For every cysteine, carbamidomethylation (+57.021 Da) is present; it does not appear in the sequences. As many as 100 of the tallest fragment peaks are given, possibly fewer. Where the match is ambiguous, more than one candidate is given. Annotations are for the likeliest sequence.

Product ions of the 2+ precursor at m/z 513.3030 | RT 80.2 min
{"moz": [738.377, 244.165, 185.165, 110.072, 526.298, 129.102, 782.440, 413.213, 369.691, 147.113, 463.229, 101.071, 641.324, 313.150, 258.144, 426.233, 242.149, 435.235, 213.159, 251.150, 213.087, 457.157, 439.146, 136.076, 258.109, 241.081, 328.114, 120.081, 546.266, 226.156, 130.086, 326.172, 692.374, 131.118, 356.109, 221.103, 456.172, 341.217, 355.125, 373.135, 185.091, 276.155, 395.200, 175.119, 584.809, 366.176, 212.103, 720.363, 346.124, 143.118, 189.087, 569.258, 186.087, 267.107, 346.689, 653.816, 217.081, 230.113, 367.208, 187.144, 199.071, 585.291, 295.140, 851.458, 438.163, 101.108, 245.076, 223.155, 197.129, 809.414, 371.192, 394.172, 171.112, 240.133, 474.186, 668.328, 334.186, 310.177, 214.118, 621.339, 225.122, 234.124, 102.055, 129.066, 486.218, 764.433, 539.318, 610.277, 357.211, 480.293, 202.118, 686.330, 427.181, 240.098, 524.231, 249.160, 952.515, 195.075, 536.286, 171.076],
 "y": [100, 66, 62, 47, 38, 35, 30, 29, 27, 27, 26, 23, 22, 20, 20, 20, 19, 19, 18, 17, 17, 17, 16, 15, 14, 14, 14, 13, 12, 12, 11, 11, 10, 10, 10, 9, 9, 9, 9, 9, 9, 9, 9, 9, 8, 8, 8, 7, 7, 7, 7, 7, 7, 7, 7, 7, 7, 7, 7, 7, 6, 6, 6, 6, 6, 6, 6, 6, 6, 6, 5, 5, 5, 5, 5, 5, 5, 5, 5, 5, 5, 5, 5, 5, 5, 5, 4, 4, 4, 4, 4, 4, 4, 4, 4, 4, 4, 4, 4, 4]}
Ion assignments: 101.071 = Q immonium, 101.108 = K immonium, 129.102 = y1-H2O, 130.086 = y1-NH3, 147.113 = y1, 185.091 = b2, 226.156 = y2-H2O, 244.165 = y2, 295.140 = b3-H2O, 313.150 = b3, 426.233 = b4, 539.318 = b5, 764.433 = b7-H2O, 782.440 = b7
Match: [Formyl]-VGQLLKDPK
Certainty: likely, 80%
Neutral mass: 1024.591 Da

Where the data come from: The sample derives from Mus musculus. The sample: genotype: wild type; material: heart; extract: integral membrane fraction (carbonate-extracted); time: adult. Digestion: trypsin.